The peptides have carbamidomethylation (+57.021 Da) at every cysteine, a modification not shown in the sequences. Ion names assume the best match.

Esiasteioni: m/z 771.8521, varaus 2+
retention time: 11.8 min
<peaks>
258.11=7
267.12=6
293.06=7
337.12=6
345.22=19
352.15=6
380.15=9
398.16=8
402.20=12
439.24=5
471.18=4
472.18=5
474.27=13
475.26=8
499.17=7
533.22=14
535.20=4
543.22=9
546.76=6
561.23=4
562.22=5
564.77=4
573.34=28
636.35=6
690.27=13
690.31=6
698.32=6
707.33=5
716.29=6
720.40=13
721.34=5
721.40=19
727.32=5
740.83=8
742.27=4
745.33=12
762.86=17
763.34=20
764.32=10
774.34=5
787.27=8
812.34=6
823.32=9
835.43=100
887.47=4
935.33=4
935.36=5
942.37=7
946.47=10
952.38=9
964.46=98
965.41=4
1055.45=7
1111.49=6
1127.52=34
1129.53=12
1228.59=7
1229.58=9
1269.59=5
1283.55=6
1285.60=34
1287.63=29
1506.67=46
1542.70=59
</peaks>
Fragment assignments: 345.22 = y3, 474.27 = y4, 573.34 = y5, 720.40 = y6, 835.43 = y7, 964.46 = y8, 1127.52 = y9, 1228.59 = y10, 1285.60 = y11, 707.33 = y12++, 258.11 = b2, 823.32 = b7, 946.47 = y8-H2O, 698.32 = y12-H2O++, 398.16 = b4-H2O, 561.23 = b5-H2O, 562.22 = b5-NH3, 690.27 = b6-H2O, 952.38 = b8-H2O, 762.86 = p-H2O++, 763.34 = p-NH3++, 1542.70 = p, 1229.58 = y10 isotope
Putative peptide: EQGTYEDFVEGLR (confidence 0.99)
Calculated mass: 1541.6998 Da
Error: -6.6 ppm
Matched intensity: 60%
Protein match: Myosin light chain 4 (Myl4, P09541)
Protein positions: 124-136
Species: Mus musculus
Neutral mass: 1541.690 Da
Order not fixed by the main ion series: G11-R13

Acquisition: organism=Mus musculus. The protein sample was treated with trypsin for digestion. Instrument for these spectra: timsTOF Pro.